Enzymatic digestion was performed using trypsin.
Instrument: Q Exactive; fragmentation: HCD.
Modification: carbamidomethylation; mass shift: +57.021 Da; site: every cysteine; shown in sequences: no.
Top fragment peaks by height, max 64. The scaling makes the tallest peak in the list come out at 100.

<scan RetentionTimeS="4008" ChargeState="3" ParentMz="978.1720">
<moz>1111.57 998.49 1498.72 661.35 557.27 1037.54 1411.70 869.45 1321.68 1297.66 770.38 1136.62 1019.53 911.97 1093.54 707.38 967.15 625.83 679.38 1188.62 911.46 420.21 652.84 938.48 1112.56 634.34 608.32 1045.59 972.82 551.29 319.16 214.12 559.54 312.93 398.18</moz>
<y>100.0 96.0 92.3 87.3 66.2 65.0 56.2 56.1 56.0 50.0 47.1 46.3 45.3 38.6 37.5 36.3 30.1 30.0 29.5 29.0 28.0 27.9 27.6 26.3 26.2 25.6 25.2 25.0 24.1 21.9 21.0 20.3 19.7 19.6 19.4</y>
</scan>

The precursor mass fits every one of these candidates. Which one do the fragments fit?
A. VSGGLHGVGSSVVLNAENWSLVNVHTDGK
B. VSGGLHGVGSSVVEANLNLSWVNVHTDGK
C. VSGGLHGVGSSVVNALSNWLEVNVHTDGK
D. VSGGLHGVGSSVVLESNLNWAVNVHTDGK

Final answer: C, VSGGLHGVGSSVVNALSNWLEVNVHTDGK. b and y ion matches: 13 for A, 12 for B, 21 for C and 12 for D.

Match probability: 99%
Interpreted peaks: 214.12 int(VN); 319.16 y3; 420.21 y4; 551.29 b6; 557.27 y5; 608.32 b7; 625.83 b14^2; 652.84 b15-17^2; 661.35 b15^2; 707.38 b8; 770.38 y7; 869.45 y8; 911.46 b19^2; 911.97 b19^2 13C; 938.48 b11; 998.49 y9; 1019.53 b12-18; 1037.54 b12; 1111.57 y10; 1136.62 b13; 1188.62 b24^2; 1297.66 y11; 1321.68 b15; 1411.70 y12; 1498.72 y13